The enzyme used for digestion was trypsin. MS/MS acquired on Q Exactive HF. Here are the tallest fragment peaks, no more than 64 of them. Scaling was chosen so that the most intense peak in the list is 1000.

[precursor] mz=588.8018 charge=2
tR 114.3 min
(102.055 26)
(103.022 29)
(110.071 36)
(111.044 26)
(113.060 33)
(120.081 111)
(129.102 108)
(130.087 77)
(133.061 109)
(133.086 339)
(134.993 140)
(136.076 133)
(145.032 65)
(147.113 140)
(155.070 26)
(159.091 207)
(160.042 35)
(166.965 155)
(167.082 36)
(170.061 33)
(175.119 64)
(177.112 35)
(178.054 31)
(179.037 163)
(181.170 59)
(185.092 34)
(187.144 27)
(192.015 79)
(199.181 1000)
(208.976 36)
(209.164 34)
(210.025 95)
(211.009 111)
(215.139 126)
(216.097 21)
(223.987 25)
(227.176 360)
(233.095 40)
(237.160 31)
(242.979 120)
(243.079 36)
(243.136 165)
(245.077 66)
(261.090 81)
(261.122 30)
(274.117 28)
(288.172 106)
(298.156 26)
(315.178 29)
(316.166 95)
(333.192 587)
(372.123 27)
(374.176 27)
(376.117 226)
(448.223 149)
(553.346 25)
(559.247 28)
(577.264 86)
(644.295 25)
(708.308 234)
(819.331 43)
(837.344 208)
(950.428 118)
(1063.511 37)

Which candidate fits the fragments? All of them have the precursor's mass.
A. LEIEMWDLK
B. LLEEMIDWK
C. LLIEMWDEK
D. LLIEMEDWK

D. Matched b and y ions by option: 3 for A, 6 for B, 7 for C and 9 for D.

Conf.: very strong, 99%
Interpreted peaks: 102.055 -> Imm-E, 129.102 -> y1-H2O+, 130.087 -> y1-NH3+, 147.113 -> y1+, 159.091 -> Imm-W, 199.181 -> a2+, 209.164 -> b2-H2O+, 215.139 -> int IE-CO, 227.176 -> b2+, 233.095 -> int EM-CO, 243.079 -> int EM-H2O, 243.136 -> int IE, 245.077 -> int ED, 261.090 -> int EM, 316.166 -> y2-NH3+, 333.192 -> y2+, 374.176 -> int IEM, 376.117 -> int MED, 448.223 -> y3+, 559.247 -> y4-H2O+, 577.264 -> y4+, 708.308 -> y5+, 819.331 -> y6-H2O+, 837.344 -> y6+, 950.428 -> y7+, 1063.511 -> y8+